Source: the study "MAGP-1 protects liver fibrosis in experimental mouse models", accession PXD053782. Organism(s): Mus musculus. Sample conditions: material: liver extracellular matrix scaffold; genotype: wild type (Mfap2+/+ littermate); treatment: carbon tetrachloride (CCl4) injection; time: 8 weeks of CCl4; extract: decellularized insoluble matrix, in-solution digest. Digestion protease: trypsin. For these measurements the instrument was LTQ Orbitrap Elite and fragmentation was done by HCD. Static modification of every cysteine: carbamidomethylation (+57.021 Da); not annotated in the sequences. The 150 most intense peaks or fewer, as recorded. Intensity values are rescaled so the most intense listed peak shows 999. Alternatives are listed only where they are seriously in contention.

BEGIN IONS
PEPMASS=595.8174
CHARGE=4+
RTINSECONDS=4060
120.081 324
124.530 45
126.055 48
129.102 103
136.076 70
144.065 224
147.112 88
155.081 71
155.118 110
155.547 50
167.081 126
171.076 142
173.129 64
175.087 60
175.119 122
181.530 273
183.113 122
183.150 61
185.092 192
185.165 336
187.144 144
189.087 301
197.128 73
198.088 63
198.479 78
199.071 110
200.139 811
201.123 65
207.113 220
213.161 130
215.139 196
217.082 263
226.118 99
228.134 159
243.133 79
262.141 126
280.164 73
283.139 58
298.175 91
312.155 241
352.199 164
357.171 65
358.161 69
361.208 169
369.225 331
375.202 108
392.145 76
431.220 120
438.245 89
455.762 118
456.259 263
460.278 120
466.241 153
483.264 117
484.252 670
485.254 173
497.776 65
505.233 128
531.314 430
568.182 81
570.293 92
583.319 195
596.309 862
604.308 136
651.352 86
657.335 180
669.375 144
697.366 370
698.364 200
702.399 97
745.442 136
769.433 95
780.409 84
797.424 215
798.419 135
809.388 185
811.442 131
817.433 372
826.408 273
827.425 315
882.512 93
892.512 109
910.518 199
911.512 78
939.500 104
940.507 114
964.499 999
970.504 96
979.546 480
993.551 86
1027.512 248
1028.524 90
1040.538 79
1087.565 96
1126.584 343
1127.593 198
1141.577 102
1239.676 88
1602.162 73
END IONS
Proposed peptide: DTLTSRPAQGVITTLENVS[Formyl]PPR, probability 0.90
Formula: C101H170N30O36; Intensity explained: 30%; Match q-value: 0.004; Protein match: Fibronectin (Fn1, P11276); Protein positions: 1887-1908; Organism: Mus musculus
Peak labels: 175.119 y1, 189.087 a2, 199.071 b2-H2O, 217.082 b2, 312.155 b3-H2O, 352.199 y3-NH3, 369.225 y3, 431.220 b4, 466.241 y4-H2O, 484.252 y4, 485.254 y4 13C, 583.319 y5, 697.366 y6, 698.364 y6 13C, 809.388 y7-NH3, 826.408 y7, 939.500 y8, 940.507 b18-NH3(2+), 970.504 b9, 1027.512 b10, 1028.524 b10 13C, 1040.538 y9, 1126.584 b11, 1127.593 b11 13C, 1141.577 y10, 1239.676 b12